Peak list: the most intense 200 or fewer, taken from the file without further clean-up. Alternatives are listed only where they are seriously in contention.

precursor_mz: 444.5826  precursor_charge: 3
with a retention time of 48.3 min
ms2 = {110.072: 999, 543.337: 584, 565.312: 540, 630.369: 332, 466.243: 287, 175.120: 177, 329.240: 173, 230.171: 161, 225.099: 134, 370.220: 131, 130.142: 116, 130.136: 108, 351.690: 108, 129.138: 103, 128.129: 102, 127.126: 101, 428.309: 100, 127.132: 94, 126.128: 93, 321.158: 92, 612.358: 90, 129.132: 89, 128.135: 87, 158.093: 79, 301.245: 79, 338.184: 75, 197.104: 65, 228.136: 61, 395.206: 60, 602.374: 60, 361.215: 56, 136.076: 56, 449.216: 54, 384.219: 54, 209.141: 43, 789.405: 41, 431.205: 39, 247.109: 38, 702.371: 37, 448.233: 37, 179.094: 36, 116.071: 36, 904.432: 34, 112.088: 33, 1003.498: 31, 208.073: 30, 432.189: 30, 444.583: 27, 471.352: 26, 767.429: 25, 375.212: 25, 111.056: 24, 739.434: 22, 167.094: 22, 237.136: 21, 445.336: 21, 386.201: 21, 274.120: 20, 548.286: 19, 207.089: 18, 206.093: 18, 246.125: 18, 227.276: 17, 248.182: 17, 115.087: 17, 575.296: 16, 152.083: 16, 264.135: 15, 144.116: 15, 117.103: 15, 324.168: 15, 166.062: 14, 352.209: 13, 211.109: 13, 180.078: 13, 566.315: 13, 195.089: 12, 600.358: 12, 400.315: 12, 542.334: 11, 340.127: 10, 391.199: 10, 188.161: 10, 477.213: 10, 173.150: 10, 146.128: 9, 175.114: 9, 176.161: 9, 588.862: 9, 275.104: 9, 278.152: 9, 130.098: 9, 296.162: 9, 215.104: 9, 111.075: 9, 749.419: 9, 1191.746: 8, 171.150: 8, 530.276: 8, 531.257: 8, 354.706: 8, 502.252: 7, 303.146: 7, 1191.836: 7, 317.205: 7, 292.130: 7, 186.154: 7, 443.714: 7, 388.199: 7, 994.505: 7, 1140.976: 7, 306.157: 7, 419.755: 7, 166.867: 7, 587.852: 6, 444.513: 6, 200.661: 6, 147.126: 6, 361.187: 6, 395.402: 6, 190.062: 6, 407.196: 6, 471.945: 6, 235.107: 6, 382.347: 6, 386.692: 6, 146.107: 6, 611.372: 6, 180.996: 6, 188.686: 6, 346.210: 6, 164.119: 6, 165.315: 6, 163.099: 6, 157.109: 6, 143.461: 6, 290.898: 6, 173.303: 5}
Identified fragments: y(1) = 175.120, y(2) = 338.184, y(3) = 466.243, y(4) = 565.312, y(5) = 702.371, y(5)²⁺ = 351.690, y(6) = 789.405, y(6)²⁺ = 395.206, y(7) = 904.432, y(8) = 1003.498, y(8)²⁺ = 502.252, b(1) = 329.240, b(2) = 428.309, b(3) = 543.337, b(4) = 630.369, b(5) = 767.429, b(5)²⁺ = 384.219, y(1)-H2O = 157.109, y(1)-NH3 = 158.093, y(2)-NH3 = 321.158, y(3)-H2O = 448.233, y(3)-NH3 = 449.216, y(4)-NH3 = 548.286, y(6)-H2O²⁺ = 386.201, y(6)-NH3²⁺ = 386.692, b(4)-H2O = 612.358, b(5)-H2O = 749.419, b(5)-H2O²⁺ = 375.212, a(1) = 301.245, a(2) = 400.315, a(4) = 602.374, a(5) = 739.434, precursor³⁺ = 444.583, SH-CO internal = 197.104, SH-H2O internal = 207.089, HV-CO internal = 209.141, VD internal = 215.104, SH internal = 225.099, VQ internal = 228.136, HV internal = 237.136, QY-CO internal = 264.135, QY internal = 292.130, SHV-H2O internal = 306.157, SHV internal = 324.168, DSH internal = 340.127, VQY internal = 391.199, imm H = 110.072, imm R-NH3 = 112.088, imm Y = 136.076, whole tag = 230.171, reporter ion = 126.128, reporter ion = 127.126, reporter ion = 127.132, reporter ion = 128.129, reporter ion = 128.135, reporter ion = 129.132, reporter ion = 129.138, reporter ion = 130.136, reporter ion = 130.142, imm H isotope = 111.075, y(4) isotope = 566.315
Likeliest peptide: (tmt)-VVDSHVQYR
Est. probability: 99%
Molecular formula: C56[13C]4H95N16[15N]O17
Monoisotopic mass: 1330.7196 Da
Precursor mass error: +4.7 ppm
Matched intensity: 84%
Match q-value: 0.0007
Protein: Pre-mRNA-processing-splicing factor 8 (PRPF8, Q6P2Q9)
Residues: 557-565
Order not fixed by the main ion series: none

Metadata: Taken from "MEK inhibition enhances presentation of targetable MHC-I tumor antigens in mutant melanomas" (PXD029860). Sample origin: Homo sapiens. Sample conditions: strain: SK-MEL-28; material: melanoma cells. Proteolysis was carried out with trypsin. Spectra from Orbitrap Exploris 480, fragmentation method HCD.